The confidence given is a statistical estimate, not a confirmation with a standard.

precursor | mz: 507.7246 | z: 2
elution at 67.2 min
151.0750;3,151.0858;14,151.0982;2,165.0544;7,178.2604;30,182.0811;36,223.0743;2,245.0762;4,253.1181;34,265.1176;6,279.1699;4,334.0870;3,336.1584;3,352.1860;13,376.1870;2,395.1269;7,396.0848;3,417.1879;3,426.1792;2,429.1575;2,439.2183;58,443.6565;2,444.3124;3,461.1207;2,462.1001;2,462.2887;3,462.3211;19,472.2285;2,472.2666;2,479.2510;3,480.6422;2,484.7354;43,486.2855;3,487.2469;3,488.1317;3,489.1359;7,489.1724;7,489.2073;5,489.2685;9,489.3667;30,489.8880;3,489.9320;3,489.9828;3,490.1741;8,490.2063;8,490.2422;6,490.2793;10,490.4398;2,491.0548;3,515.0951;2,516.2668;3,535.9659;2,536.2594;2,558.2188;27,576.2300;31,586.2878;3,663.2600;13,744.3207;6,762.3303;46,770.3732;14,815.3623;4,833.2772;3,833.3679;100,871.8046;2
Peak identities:
182.08  y1
245.08  b2
253.12  y2
352.19  y3
429.16  b4
439.22  y4
558.22  b5-H2O
576.23  b5
586.29  y5
663.26  b6
744.32  b7-H2O
762.33  b7
770.37  y7
815.36  b8-H2O
833.37  b8
Best candidate: DEPSFSVAY, 99%
Formula: C46H63N9O17
Calculated monoisotopic mass: 1013.4342 Da
Mass error: +0.4 ppm
Explained intensity: 56%
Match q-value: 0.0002
From protein: Eukaryotic translation initiation factor 4 gamma 3 (EIF4G3, O43432)
Species: Homo sapiens
Precursor neutral mass: 1013.435 Da
Residues the ladder does not order: D1-E2, P3-S4

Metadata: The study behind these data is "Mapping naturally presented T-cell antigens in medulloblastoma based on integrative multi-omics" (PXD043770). The sample analysed here came from Homo sapiens. Conditions of this sample: material: brain tumor tissue; clinical group: medulloblastoma; extract: HLA class I immunoprecipitation (W6/32). No enzymatic digestion preceded the measurement of these peptides. How were the spectra acquired? On Orbitrap Fusion Lumos, using CID.